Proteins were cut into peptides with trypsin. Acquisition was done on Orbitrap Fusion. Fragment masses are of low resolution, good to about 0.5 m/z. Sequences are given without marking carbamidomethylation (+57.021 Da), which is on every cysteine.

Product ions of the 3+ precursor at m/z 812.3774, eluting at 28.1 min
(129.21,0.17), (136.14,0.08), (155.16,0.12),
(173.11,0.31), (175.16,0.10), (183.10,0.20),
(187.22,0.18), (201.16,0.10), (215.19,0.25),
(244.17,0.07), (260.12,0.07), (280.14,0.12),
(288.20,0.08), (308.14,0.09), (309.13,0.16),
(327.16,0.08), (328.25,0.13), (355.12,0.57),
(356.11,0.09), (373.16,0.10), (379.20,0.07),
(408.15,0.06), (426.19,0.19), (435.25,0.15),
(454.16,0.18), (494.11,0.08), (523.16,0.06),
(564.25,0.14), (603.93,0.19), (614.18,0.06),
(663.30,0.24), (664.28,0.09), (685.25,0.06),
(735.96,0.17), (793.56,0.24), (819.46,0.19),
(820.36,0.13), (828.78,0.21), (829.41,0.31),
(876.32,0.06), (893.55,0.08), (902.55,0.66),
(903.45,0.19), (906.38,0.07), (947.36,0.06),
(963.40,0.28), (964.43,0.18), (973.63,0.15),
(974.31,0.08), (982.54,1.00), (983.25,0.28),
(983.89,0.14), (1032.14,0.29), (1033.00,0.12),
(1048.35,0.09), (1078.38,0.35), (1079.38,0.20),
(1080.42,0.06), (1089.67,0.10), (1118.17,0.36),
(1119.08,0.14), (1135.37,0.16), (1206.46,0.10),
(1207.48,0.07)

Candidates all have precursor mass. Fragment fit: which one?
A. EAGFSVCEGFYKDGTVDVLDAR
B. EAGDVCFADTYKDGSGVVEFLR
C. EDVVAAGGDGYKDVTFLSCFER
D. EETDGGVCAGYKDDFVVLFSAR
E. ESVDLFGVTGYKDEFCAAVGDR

B, i.e. EAGDVCFADTYKDGSGVVEFLR.

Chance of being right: 99%
Fragment matches: 136.14 Y immonium, 173.11 a2, 175.16 y1, 201.16 b2, 288.20 y2, 355.12 b4-H2O, 356.11 b4-H2O iso1, 373.16 b4, 435.25 y3, 454.16 b5-H2O or y8++, 564.25 y4, 603.93 y11++, 614.18 b6-H2O, 663.30 y5, 664.28 y5 iso1, 685.25 y12++, 735.96 y13++, 793.56 y14++, 819.46 y7, 829.41 y15++, 893.55 y16-H2O++, 902.55 y16++, 906.38 y8, 947.36 b9-H2O, 963.40 y9, 964.43 y9 iso1, 982.54 y17++, 1032.14 y18++, 1048.35 b10-H2O, 1078.38 y10, 1079.38 y10 iso1, 1089.67 y19++, 1118.17 y20++, 1206.46 y11, 1207.48 y11 iso1